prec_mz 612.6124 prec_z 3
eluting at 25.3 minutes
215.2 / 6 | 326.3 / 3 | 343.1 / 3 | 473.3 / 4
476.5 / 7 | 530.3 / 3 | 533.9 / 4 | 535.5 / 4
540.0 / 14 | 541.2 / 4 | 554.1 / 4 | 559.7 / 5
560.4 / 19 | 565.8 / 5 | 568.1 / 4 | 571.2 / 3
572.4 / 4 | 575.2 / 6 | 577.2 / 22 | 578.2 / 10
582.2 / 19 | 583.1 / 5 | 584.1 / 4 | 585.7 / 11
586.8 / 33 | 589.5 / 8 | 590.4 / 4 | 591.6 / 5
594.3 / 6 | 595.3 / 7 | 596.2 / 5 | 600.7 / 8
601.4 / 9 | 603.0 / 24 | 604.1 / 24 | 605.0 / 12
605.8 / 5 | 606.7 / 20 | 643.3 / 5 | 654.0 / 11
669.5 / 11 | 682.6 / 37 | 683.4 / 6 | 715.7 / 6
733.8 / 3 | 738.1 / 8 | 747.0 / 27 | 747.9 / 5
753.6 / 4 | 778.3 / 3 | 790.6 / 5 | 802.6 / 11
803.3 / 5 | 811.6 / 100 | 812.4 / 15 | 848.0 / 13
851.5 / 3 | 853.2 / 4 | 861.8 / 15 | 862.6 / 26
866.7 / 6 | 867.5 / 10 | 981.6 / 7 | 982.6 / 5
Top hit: ITEEGVEFC[Carbamidomethyl]SHLDGSR
Conf.: confident
Other candidates: none close
Mods: carbamidomethylation on C9
Molecular formula: C76H118N22O29S
Share of listed intensity explained: 42%
Bond coverage: 8 of 15
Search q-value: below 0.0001
Protein match: Queuine tRNA-ribosyltransferase (tgt, A0AAC9W301)
Order not shown by the fragments: F8-S10, H11-R16
Annotation:
- 540.0: y9(2+)
- 604.1: y10(2+) +E
- 654.0: y11(2+) +V
- 682.6: y12(2+) +G
- 747.0: y13(2+) +E
- 811.6: y14(2+) +E
- 861.8: y15(2+) +T
- 215.2: b2 +IT
- 473.3: b4 +EE
- 577.2: b10(2+)
- 802.6: y14-18(2+)
- 606.7: precursor-18(3+)

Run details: organism=Eubacterium limosum. Sample conditions: strain: ATCC 8486; material: cells; medium: defined medium with 50 mM proline betaine; treatment: growth substrate proline betaine. Protease: trypsin. Instrument for these spectra: Orbitrap Fusion. Fragment m/z values are accurate only to about 0.5.